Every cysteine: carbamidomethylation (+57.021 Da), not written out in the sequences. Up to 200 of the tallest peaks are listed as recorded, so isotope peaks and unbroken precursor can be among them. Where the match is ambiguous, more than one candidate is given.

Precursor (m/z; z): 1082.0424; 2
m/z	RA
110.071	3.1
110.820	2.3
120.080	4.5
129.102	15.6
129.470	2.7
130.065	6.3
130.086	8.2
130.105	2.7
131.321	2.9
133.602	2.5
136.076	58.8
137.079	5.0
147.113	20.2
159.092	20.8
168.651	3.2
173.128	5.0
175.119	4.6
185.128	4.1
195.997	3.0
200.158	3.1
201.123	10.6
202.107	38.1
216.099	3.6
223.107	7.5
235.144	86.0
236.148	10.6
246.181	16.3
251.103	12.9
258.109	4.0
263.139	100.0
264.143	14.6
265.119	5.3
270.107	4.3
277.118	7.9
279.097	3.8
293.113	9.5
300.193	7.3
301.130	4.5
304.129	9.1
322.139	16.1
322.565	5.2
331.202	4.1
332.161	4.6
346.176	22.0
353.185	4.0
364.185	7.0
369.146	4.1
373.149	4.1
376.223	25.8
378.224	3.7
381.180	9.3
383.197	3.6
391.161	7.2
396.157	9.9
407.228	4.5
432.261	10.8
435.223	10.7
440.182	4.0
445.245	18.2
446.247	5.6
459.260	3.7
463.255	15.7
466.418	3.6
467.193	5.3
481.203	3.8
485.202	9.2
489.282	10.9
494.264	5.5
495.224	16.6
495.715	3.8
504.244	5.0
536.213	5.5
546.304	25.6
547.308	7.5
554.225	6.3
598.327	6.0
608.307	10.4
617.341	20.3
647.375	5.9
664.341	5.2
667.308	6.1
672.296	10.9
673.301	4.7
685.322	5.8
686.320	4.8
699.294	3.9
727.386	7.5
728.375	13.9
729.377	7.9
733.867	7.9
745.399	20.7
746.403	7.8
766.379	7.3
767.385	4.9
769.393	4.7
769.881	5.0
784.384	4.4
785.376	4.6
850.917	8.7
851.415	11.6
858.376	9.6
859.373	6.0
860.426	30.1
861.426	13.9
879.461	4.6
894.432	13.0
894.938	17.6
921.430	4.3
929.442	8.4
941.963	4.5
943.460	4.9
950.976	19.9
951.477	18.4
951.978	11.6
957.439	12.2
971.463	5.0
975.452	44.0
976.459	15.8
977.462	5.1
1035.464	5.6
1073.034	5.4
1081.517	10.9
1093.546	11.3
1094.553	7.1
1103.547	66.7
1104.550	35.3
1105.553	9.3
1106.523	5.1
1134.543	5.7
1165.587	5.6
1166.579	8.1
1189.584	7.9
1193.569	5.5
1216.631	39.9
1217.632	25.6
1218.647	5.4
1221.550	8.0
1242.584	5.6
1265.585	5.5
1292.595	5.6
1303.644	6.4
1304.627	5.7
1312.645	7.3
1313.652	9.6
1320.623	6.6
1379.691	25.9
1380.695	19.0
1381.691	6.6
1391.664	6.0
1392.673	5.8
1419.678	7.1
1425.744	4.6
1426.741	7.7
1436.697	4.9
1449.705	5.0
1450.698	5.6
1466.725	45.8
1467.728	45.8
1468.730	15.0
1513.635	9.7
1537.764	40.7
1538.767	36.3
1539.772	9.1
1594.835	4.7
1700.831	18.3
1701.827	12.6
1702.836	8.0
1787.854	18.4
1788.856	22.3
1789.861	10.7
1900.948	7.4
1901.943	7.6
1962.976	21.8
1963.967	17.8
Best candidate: YVLSYASYIKDDQAGGWVK
Chance of being right: 0.99
Modified residues: none | Elemental formula: C101H147N23O30 | Matched intensity: 72% | Protein match: Lipocalin-like domain-containing protein (CUB97_06975, A0A2M8M9W2) | Location: 85-103 | Precursor neutral mass: 2162.070 Da | Residues the ladder does not order: Y1-V2
Fragment ions:
147.11  y1
246.18  y2
432.26  y3
489.28  y4
546.30  y5
617.34  y6
745.40  y7
860.43  y8
975.45  y9
1103.55  y10
1216.63  y11
1379.69  y12
1466.73  y13
733.87  y13²⁺
1537.76  y14
769.39  y14²⁺
1700.83  y15
850.92  y15²⁺
1787.85  y16
894.43  y16²⁺
1900.95  y17
950.98  y17²⁺
263.14  b2
376.22  b3
463.26  b4
784.38  b7
129.10  y1-H2O
130.09  y1-NH3
728.38  y7-NH3
957.44  y9-H2O
1449.71  y13-NH3
941.96  y17-H2O²⁺
445.25  b4-H2O
608.31  b5-H2O
766.38  b7-H2O
929.44  b8-H2O
235.14  a2
1073.03  precursor-H2O²⁺
173.13  int. LS-CO
201.12  int. LS
223.11  int. SY-CO
251.10  int. SY
300.19  int. VLS
301.13  int. GGW
304.13  int. SYA-H2O
322.14  int. SYA
346.18  int. LSY-H2O
364.19  int. LSY
435.22  int. LSYA
485.20  int. YASY
136.08  Y immonium
159.09  W immonium
137.08  Y immonium+i
236.15  a2+i
264.14  b2+i
446.25  b4-H2O+i
547.31  y5+i
729.38  y7-NH3+i
746.40  y7+i
767.39  b7-H2O+i
851.42  y15²⁺+i
861.43  y8+i
894.94  y16²⁺+i
951.48  y17²⁺+i
951.98  y17²⁺+2i
976.46  y9+i
977.46  y9+2i
1104.55  y10+i
1105.55  y10+2i
1217.63  y11+i
1380.70  y12+i
1381.69  y12+2i
1450.70  y13-NH3+i
1467.73  y13+i
1468.73  y13+2i
1538.77  y14+i
1539.77  y14+2i
1701.83  y15+i
1702.84  y15+2i
1788.86  y16+i
1789.86  y16+2i
1901.94  y17+i

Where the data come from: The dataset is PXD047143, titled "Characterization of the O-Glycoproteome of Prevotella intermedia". Sample from Prevotella intermedia ATCC 25611 = DSM 20706. Conditions of this sample: strain: ATCC 25611. Peptides were produced with trypsin as the protease. The mass spectrometer was Orbitrap Fusion Lumos.